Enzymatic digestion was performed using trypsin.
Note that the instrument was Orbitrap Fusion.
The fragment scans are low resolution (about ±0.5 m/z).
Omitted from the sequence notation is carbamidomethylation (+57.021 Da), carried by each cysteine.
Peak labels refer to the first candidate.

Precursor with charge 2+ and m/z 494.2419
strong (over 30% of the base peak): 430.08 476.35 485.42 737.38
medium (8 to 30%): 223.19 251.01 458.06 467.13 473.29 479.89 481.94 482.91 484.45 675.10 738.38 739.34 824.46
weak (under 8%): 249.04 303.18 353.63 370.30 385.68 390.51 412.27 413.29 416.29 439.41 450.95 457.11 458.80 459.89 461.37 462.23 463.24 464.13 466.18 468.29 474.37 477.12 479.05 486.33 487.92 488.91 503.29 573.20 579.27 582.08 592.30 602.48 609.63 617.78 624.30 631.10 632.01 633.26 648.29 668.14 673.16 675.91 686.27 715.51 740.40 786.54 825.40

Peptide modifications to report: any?
No modifications to list.

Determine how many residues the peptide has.
It contains 9 residues.

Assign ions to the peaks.
ion	m/z
y5	579.27
y7	737.38
y8	824.46
b2	251.01
a2	223.19
precursor-H2O++	485.42
y7 iso1	738.38
y8 iso1	825.40

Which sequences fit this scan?
YSGTVDAFK, 85%

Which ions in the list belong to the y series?
y5, y7 and y8.

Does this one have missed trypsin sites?
It has none.